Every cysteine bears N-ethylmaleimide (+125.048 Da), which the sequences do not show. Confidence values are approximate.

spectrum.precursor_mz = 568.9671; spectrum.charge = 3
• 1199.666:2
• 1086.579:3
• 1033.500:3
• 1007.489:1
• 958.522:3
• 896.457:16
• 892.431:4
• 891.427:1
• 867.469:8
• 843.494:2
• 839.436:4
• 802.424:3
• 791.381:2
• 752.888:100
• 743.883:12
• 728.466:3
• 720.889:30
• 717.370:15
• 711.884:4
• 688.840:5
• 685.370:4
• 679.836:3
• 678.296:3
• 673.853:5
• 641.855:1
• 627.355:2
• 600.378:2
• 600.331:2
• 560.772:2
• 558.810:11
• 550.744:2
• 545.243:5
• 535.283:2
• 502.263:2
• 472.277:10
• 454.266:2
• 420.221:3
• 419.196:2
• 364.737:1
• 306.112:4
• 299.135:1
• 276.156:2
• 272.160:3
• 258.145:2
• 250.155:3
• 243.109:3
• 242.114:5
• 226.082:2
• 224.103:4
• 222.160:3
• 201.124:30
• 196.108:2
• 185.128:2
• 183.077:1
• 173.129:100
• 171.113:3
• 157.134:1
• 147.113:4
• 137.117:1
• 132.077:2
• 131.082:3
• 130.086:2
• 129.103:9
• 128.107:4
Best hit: TVASM(ox)IQDDKKPVEK (prob. 99%)
Elemental formula: C72H125N19O26S; Precursor error: +1.8 ppm; Cleavages seen: 13 of 14; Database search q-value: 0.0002
Marked peaks: 129.10: y(1)-H2O; 130.09: y(1)-NH3; 147.11: y(1); 171.11: internal-VA; 173.13: a(2); 201.12: b(2); 258.15: y(2)-H2O; 272.16: b(3); 276.16: y(2); 306.11: internal-ASM(ox); 364.74: y(6)²⁺; 419.20: internal-ASM(ox)I; 454.27: y(4)-H2O; 472.28: y(4); 502.26: y(13)³⁺; 535.28: y(9)-NH3²⁺; 600.33: y(10)²⁺; 600.38: y(5); 641.86: y(11)-CH4SO²⁺; 673.85: y(11)²⁺; 685.37: y(12)-CH4SO²⁺; 717.37: y(12)²⁺; 720.89: y(13)-CH4SO²⁺; 728.47: y(6); 743.88: y(13)-H2O²⁺; 752.89: y(13)²⁺; 802.42: y(14)²⁺; 843.49: y(7); 958.52: y(8); 1086.58: y(9); 1199.67: y(10)

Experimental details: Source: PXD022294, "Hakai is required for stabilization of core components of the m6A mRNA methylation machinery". The sample comes from Drosophila melanogaster. Experimental condition: strain: S2R+; material: cells; silac mix: Hakai knockdown (heavy) vs lacZ control knockdown (light), forward. Protease used: trypsin. The measurements used Q Exactive Plus as the mass spectrometer and HCD for fragmentation.